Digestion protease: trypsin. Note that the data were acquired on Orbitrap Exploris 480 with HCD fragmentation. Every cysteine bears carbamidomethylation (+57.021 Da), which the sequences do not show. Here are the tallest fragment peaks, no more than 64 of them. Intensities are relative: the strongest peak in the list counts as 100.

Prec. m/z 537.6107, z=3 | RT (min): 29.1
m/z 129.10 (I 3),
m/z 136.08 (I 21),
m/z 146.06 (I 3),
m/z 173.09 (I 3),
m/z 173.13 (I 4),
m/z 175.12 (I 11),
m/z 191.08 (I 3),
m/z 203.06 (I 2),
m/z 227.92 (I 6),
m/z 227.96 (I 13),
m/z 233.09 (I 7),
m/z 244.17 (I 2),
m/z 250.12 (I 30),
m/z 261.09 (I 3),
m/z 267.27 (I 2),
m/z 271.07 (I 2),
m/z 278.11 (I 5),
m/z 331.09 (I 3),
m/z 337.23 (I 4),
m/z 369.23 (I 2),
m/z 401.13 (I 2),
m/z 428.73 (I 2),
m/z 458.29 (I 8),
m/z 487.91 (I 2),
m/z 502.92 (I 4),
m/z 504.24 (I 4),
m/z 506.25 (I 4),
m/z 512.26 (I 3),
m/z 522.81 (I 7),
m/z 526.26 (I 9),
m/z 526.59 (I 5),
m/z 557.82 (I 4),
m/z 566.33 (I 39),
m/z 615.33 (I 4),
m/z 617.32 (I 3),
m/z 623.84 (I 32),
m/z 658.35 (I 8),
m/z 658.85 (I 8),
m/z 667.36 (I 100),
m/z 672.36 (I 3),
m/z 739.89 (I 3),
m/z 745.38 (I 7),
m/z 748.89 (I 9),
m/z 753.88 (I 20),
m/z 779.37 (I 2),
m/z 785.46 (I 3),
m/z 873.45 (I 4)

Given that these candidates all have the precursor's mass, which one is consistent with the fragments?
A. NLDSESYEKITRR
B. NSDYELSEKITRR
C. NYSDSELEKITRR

Option C. b and y ions matched in the spectrum: 3 for A, 4 for B and 9 for C.

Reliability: 99%
Annotation: 136.08 (Imm-Y) | 175.12 (y1) | 250.12 (a2) | 261.09 (b2-NH3) | 278.11 (b2) | 337.23 (y5++) | 458.29 (y7++) | 522.81 (y8++) | 557.82 (y9-NH3++) | 566.33 (y9++) | 615.33 (y10-NH3++) | 623.84 (y10++) | 658.35 (y11-H2O++) | 658.85 (y11-NH3++) | 667.36 (y11++) | 739.89 (y12-H2O++) | 748.89 (y12++) | 785.46 (y6-NH3)